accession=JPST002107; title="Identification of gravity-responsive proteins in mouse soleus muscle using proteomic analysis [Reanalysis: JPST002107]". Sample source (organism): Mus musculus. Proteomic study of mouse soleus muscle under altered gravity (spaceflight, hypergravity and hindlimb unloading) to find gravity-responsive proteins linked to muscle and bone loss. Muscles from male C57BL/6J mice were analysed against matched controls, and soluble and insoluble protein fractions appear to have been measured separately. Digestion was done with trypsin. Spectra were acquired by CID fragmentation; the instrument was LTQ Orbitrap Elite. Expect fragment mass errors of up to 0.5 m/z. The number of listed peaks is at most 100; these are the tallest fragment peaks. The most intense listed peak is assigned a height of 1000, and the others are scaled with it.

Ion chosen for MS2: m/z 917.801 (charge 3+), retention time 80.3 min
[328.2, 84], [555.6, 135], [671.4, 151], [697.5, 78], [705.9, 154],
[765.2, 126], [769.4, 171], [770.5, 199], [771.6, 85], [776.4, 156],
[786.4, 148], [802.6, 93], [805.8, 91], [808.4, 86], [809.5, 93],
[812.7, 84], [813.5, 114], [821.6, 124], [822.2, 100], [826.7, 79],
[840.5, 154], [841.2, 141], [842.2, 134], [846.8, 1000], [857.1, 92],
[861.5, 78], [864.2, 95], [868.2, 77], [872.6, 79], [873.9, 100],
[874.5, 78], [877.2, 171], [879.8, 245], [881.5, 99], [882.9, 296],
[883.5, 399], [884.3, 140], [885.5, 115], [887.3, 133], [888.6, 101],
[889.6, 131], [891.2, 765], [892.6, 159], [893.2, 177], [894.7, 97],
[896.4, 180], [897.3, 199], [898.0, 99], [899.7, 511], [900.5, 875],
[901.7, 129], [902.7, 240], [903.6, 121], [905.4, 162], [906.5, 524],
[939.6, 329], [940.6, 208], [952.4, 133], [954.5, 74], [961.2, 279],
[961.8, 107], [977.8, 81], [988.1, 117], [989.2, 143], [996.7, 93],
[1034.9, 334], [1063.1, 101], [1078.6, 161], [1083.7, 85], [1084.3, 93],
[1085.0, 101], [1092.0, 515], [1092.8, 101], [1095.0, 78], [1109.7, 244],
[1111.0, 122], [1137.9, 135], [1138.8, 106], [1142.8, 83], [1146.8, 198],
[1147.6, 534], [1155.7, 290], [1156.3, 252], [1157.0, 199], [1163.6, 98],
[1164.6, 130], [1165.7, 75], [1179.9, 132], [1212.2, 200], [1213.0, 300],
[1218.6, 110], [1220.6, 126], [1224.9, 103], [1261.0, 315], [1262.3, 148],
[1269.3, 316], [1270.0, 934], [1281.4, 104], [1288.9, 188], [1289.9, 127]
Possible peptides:
1) NVNIQNFHTSWK[+58.0055]DGLGLC[+57.0215]ALIHR | 0.75
Measured neutral mass: 2750.381 Da
Explained peaks:
b3 328.2
b11++ 671.4
y12++ 705.9
y6 769.4
b13++ 822.2
y21+++ 846.8
y15++ 893.2
y8 939.6
y8 isotope 940.6
y16++ 961.8
y17++ 1034.9
y18++ 1092.0
y10 1109.7
b10 1155.7
y19++ 1156.3
y20++ 1213.0
b21++ 1220.6
y11 1224.9
y21++ 1270.0